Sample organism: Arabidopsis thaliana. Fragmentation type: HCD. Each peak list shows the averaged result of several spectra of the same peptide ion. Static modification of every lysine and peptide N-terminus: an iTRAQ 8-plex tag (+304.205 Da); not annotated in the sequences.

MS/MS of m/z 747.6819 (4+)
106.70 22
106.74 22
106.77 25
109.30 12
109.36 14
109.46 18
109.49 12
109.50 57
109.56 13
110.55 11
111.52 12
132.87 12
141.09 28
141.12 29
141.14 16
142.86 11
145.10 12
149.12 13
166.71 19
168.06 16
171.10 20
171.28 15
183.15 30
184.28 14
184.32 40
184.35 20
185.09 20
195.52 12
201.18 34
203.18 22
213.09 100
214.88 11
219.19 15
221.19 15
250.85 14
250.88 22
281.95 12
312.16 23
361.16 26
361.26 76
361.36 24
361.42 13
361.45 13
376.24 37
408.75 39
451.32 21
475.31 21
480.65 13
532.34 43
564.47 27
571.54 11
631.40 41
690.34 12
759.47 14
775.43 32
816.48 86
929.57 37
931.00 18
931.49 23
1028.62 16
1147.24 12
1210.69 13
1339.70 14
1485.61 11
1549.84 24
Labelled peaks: 451.32 -> y1; 1210.69 -> y7; 1339.70 -> y8; 1549.84 -> y10; 775.43 -> y10++; 931.00 -> y13++; 376.24 -> b1; 475.31 -> b2; 532.34 -> b3; 631.40 -> b4; 759.47 -> b5; 816.48 -> b6; 929.57 -> b7; 1028.62 -> b8; 312.16 -> int VPD; 931.49 -> y13++ isotope
Leading candidate: AVGVQGLVVPDVPLEETEMLRK, 0.99
PTMs: only the fixed ones
Molecular formula: C119[13C]14H227N33[15N]2O39S
Calculated monoisotopic mass: 2986.6987 Da
Cleavages seen: 13 of 21
Protein match: Tryptophan synthase alpha chain, chloroplastic (TSA1, Q42529)
Taxon: Arabidopsis thaliana
Residues the ladder does not order: P10-V12, P13-L14, E16-R21